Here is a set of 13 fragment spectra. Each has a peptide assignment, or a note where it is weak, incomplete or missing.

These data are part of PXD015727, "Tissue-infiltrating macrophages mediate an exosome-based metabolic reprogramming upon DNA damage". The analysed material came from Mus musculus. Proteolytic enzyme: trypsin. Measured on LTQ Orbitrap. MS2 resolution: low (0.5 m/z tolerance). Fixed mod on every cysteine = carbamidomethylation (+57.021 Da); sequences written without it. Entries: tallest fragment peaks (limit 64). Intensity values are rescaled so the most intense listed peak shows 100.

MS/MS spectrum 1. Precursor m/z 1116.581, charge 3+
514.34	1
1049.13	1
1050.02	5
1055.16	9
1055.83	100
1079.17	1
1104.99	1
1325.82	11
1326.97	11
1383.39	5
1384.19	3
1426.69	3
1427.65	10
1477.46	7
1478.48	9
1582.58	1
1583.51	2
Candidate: LAPITSDPTEAAAVGAVEASFKCCSGAIIVLTK, 60% or something else, 40%
Peak labels: {"y20²⁺": 1055.83, "y26²⁺": 1325.82, "b22-H2O²⁺ or y31³⁺": 1055.16, "y29²⁺": 1477.46, "y27²⁺": 1383.39, "y28²⁺": 1426.69}

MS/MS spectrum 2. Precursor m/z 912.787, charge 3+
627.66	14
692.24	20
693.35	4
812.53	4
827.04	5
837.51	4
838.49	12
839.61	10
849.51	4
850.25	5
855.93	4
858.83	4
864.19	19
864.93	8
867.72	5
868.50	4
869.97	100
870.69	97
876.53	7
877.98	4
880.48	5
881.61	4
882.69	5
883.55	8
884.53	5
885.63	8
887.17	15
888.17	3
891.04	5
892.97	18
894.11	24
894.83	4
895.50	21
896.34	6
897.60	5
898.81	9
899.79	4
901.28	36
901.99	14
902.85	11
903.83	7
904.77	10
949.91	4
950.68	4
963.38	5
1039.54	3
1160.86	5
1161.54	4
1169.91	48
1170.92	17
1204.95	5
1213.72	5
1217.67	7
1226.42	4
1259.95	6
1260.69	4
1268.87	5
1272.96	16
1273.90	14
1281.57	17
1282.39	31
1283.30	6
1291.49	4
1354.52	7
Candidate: EIRPNTTVQWEEVCRPWVSGHR, 90%
PTMs: only the fixed ones | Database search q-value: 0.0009 | From protein: Coagulation factor XIII A chain (F13a1, Q8BH61)
Peak labels: {"y21³⁺": 869.97, "y19²⁺": 1169.91, "y11²⁺": 692.24, "b21²⁺": 1281.57, "y10²⁺ or b15-H2O³⁺": 627.66, "y7": 838.49, "a8": 883.55, "b15²⁺": 949.91, "y13²⁺": 849.51, "b7": 812.53, "b9": 1039.54}

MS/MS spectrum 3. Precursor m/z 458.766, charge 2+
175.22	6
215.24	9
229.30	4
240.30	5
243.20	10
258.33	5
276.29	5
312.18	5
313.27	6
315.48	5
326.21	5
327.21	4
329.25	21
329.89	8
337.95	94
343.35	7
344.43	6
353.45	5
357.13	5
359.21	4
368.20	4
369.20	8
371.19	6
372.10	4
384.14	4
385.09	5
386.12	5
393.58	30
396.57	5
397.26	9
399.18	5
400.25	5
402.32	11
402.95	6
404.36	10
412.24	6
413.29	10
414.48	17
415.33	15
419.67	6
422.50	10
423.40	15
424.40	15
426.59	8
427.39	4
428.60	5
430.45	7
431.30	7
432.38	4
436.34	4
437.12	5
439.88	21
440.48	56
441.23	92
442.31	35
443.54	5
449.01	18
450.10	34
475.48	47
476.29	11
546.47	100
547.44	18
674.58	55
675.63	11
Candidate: LEKAAQTR, 99%
PTMs: none | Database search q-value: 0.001 | From protein: Prolow-density lipoprotein receptor-related protein 1 (Lrp1, Q91ZX7)
Peak labels: {"y5": 546.47, "y6²⁺": 337.95, "y6": 674.58, "y4": 475.48, "prec-H2O²⁺": 450.10, "y5+i": 547.44, "b4-H2O": 424.40, "y6+i": 675.63, "y7²⁺": 402.32, "y4+i": 476.29, "b2": 243.20, "y3": 404.36, "a2": 215.24, "a3": 343.35, "y1": 175.22, "b3-H2O": 353.45, "y2-H2O": 258.33, "y2": 276.29}

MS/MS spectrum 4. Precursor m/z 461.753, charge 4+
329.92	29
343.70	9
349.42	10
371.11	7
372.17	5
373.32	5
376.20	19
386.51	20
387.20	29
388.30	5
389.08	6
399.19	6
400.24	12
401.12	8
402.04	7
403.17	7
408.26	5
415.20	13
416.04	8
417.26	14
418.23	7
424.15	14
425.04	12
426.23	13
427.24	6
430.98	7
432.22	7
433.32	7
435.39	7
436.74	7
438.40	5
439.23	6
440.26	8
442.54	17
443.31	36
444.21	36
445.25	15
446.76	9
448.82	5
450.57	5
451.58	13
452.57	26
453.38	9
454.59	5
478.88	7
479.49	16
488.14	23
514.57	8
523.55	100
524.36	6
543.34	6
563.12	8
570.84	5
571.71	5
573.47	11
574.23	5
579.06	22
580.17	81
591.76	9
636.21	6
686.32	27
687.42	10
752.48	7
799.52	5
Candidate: QLTVTQQSQEEVARVK, 90%
PTMs: none | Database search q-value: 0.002 | From protein: Huntingtin-interacting protein 1-related protein (Hip1r, Q9JKY5)
Peak labels: {"y9²⁺": 523.55, "b12²⁺": 686.32, "y9³⁺": 349.42, "b5": 543.34, "b7": 799.52}

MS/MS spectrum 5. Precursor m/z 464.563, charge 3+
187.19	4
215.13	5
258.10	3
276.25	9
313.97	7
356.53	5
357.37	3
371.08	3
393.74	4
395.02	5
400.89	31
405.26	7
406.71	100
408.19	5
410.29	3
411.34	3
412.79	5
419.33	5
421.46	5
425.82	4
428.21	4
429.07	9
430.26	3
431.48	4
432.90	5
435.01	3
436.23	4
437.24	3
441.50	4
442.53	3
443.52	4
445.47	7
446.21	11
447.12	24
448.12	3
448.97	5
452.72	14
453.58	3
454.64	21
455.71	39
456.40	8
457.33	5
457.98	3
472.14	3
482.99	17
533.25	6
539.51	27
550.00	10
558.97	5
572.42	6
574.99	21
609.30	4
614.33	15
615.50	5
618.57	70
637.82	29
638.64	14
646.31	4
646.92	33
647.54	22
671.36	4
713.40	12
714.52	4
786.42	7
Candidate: VGSAIRCDQETR, 99%
PTMs: only the fixed ones | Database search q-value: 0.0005 | From protein: UDP-N-acetylhexosamine pyrophosphorylase-like protein 1 (Uap1l1, Q3TW96)
Peak labels: {"y10²⁺": 618.57, "y11²⁺": 646.92, "y11-H2O²⁺": 637.82, "y8²⁺": 539.51, "y9²⁺": 574.99, "y7²⁺": 482.99, "b10-H2O²⁺": 550.00, "y2": 276.25, "y3": 405.26, "y4": 533.25, "b5": 428.21, "b5-H2O": 410.29}

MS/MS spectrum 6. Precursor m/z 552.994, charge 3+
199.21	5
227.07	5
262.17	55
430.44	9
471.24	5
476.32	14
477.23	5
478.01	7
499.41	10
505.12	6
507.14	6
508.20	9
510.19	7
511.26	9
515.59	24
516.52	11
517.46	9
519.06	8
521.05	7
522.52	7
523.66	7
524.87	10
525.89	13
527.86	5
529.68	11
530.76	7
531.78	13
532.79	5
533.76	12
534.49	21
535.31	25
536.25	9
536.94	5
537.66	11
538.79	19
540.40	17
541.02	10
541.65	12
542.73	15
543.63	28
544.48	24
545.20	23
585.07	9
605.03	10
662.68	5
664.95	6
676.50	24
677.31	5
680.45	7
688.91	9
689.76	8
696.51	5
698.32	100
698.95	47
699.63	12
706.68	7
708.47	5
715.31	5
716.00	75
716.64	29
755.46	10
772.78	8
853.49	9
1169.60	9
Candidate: IIGNKLTLKGEIDSR, 99%
PTMs: none | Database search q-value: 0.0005 | From protein: Platelet-activating factor acetylhydrolase (Pla2g7, Q60963)
Peak labels: {"b13²⁺": 698.32, "y13²⁺": 716.00, "y2": 262.17, "y14³⁺": 515.59, "y6": 676.50, "b8": 853.49, "y14²⁺": 772.78, "a2": 199.21, "b2": 227.07, "y6+i": 677.31}

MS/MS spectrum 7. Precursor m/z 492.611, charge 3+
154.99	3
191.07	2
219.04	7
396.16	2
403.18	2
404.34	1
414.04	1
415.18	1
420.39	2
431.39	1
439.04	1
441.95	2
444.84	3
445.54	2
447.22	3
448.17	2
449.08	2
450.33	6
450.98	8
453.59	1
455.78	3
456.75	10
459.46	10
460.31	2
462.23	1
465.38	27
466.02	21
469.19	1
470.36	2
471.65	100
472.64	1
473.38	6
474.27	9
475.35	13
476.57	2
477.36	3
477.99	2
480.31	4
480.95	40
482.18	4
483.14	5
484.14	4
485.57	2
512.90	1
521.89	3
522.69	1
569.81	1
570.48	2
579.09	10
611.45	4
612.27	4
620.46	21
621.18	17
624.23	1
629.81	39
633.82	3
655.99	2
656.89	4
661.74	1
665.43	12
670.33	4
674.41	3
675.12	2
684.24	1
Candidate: M(ox)ATNAAAQNAIKKK, 95%
PTMs: oxidation on M1 | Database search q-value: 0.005 | From protein: Talin-1 (Tln1, P26039)
Peak labels: {"b10-H2O²⁺": 471.65, "b10²⁺": 480.95, "y12²⁺": 629.81, "y12-H2O²⁺": 620.46, "y11²⁺": 579.09, "y8²⁺": 450.98, "b2": 219.04, "y10²⁺": 521.89, "y3": 403.18}

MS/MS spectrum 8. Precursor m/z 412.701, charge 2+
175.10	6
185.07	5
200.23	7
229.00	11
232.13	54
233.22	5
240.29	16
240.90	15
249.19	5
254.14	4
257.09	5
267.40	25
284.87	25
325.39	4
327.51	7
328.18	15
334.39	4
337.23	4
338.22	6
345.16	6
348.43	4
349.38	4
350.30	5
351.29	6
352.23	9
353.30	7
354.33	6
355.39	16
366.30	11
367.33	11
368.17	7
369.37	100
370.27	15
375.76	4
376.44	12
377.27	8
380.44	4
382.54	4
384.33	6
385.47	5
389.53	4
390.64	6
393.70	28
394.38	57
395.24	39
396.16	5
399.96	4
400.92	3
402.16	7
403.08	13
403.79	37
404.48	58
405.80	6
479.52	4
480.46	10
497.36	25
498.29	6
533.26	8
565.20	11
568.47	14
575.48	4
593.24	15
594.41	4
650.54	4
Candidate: DNPQHGR via the M+1 peak, 80% or (pyro)-QHCALGR, 15%
Peak labels under the best match: {"y3": 369.37, "y2": 232.13, "y4": 497.36, "y3+i": 370.27, "prec-H2O²⁺": 403.08, "y3-NH3": 352.23, "y3-H2O": 351.29, "y1": 175.10, "y4+i": 498.29}

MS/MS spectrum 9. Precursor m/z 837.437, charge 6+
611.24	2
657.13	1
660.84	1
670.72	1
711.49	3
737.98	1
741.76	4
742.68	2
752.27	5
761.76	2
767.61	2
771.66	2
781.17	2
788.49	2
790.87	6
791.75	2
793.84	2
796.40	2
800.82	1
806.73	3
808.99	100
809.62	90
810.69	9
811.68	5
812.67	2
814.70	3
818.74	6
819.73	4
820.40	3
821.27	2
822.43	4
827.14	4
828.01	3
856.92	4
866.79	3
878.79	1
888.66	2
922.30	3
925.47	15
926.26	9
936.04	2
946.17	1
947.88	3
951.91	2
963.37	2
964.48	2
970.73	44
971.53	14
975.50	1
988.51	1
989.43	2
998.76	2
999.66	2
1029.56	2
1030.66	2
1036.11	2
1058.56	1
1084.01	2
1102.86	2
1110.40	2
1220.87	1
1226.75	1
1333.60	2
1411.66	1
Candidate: unassigned

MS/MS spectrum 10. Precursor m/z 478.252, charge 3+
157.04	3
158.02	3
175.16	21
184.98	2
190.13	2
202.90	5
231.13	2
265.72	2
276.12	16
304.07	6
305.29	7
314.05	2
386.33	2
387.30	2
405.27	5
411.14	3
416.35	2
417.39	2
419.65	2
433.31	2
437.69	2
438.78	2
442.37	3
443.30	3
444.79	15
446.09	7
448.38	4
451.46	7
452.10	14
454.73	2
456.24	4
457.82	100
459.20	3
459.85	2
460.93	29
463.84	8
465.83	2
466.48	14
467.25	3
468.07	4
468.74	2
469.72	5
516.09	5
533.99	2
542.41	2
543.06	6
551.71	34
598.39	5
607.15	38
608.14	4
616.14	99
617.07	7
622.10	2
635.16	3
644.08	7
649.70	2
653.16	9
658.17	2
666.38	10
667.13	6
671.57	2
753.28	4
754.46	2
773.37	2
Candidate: TTEAEKNERVQK, 99%
PTMs: none | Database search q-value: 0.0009 | From protein: Moesin (Msn, P26041)
Peak labels: {"y10²⁺": 616.14, "y9²⁺": 551.71, "a2": 175.16, "y11³⁺": 444.79, "b8²⁺": 452.10, "y11²⁺": 666.38, "y7²⁺": 451.46, "a3": 304.07}

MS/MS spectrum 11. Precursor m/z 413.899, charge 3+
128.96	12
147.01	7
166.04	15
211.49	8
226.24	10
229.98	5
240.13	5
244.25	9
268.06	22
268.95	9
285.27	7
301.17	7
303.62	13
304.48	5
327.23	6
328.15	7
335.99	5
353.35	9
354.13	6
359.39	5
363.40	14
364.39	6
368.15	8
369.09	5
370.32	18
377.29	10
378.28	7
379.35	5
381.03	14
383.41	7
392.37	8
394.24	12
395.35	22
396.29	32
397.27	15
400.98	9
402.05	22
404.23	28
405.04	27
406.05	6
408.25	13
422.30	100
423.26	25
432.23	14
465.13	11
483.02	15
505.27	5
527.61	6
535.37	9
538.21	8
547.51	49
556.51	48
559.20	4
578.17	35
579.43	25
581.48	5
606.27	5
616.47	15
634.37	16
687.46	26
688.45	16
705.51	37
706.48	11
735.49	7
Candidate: RQHIAEKTEK, 99%
PTMs: none | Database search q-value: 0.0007 | From protein: Protein Niban 2 (Niban2, Q8R1F1)
Peak labels: {"b3": 422.30, "b9²⁺": 547.51, "y6": 705.51, "b3-H2O": 404.23, "b3+i": 423.26, "y5": 634.37, "b8²⁺": 483.02, "b7²⁺": 432.23, "prec-H2O³⁺": 408.25, "b5²⁺": 303.62, "a3": 394.24, "y6+i": 706.48, "y3": 377.29, "b4": 535.37, "y6²⁺": 353.35, "b6²⁺": 368.15, "b6": 735.49, "b2": 285.27, "y4": 505.27, "b5": 606.27}

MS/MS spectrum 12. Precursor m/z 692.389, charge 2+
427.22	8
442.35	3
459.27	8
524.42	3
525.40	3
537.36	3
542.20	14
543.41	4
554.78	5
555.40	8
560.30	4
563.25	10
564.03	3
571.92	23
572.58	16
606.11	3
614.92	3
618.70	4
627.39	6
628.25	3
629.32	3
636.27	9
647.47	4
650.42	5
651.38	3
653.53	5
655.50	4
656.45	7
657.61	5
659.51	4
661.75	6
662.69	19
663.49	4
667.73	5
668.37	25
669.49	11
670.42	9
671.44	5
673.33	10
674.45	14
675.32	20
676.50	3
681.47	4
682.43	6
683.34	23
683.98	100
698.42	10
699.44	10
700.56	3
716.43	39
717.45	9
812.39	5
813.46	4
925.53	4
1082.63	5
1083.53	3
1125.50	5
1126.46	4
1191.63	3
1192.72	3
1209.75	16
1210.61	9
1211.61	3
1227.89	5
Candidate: (ac)-AKPLTDQEKRR, 98%
PTMs: acetylation on the N-terminus | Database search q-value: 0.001 | From protein: Glycogen phosphorylase, liver form (Pygl, Q9ET01)
Peak labels: {"y5": 716.43, "b6": 668.37, "y9²⁺": 571.92, "prec-H2O²⁺": 683.34, "b10": 1209.75, "b6+i": 669.49, "y5-H2O": 698.42, "y5+i": 717.45, "y10²⁺": 636.27, "b10+i": 1210.61, "y3": 459.27, "b6-H2O": 650.42, "b8": 925.53, "b10-H2O": 1191.63, "y3-NH3": 442.35, "a5": 525.40}

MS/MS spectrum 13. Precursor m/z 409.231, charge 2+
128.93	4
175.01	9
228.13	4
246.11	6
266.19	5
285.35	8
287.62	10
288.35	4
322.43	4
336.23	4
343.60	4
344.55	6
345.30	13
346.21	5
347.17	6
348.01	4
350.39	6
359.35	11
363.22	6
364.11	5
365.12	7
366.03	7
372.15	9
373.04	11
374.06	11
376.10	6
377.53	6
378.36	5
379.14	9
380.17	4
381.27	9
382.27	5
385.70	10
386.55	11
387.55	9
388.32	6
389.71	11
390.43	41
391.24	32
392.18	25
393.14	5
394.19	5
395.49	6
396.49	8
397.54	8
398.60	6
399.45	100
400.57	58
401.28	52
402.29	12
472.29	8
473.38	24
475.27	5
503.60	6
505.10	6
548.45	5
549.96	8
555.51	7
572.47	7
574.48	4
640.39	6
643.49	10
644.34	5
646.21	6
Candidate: VKQDTAR, 60% or something else, 40%
Peak labels: {"b6": 643.49, "y1": 175.01, "y3": 347.17, "y2": 246.11, "b6+i": 644.34}